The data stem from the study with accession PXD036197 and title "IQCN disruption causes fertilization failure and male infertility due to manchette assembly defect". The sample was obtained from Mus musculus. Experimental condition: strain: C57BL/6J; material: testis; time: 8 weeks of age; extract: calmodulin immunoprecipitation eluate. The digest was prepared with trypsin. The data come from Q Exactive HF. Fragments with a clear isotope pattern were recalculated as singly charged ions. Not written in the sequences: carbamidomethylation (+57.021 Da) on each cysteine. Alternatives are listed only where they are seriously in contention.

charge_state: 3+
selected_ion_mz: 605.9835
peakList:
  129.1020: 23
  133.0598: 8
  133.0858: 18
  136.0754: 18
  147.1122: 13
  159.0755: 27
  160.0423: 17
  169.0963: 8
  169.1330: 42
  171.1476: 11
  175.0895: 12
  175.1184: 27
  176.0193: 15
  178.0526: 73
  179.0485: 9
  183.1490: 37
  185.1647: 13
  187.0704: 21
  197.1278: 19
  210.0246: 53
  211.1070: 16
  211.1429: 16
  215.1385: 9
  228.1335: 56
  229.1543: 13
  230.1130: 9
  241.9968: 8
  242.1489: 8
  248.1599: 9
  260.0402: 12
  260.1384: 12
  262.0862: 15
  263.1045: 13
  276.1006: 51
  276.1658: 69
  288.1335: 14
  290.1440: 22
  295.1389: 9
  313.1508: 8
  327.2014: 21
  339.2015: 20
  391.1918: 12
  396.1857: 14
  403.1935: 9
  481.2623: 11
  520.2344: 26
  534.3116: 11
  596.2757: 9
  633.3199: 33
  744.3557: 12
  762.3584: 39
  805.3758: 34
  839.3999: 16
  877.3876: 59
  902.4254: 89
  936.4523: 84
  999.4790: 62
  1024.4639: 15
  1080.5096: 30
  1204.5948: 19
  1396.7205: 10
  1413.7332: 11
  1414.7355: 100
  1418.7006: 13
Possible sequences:
* VQVAPLQGSPPLSHDDR 0.99
Formula: C78H126N24O26 | Explained intensity: 19% | Bonds covered: 8 of 16 | Protein match: Tight junction protein 2 (Tjp2, Q9Z0U1) | Residues: 99-115 | Observed mass: 1814.929 Da
Interpreted peaks:
mz,ion
175.1184,y1
290.1440,y2
839.3999,y7
936.4523,y8
1080.5096,y10
1418.7006,y13
228.1335,b2
327.2014,b3
263.1045,y4-NH3^2
596.2757,y11-NH3^2
211.1070,b2-NH3